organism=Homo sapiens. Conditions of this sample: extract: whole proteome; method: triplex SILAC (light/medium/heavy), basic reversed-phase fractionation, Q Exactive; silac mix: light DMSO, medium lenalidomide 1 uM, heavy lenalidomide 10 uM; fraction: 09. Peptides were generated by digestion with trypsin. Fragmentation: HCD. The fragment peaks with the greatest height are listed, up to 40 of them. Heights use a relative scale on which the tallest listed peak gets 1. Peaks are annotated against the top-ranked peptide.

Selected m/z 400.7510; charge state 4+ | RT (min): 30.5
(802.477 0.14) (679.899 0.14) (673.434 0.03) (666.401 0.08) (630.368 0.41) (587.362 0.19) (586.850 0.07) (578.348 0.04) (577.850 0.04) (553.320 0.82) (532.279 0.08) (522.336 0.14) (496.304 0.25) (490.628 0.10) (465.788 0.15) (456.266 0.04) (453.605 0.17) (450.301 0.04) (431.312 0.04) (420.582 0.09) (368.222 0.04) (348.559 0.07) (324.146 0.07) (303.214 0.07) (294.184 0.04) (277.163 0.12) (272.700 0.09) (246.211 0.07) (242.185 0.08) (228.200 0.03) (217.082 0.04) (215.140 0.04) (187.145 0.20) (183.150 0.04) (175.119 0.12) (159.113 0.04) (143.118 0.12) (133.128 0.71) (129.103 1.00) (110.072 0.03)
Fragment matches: y1+ = 175.119, b2+ = 242.185, y4++ = 272.700, y2+ = 303.214, y8+++ = 348.559, y10+++ = 420.582, y3+ = 431.312, y11+++ = 453.605, y7++ = 465.788, y12+++ = 496.304, y8++ = 522.336, y9-H2O++ = 577.850, y9-H2O++ 13C = 578.348, y9++ = 586.850, y10++ = 630.368, y5+ = 673.434, y11++ = 679.899, y6+ = 802.477
Match: LKVSELKEELKKR 99%
Mods: none
Calculated monoisotopic mass: 1598.9719 Da
Explained intensity: 35%
Bond coverage: 12 of 12
Protein match: Heterogeneous nuclear ribonucleoprotein U (HNRNPU, Q00839)
Position in protein: 11-23
Organism: Homo sapiens
Precursor neutral mass: 1598.975 Da
Order not fixed by the main ion series: none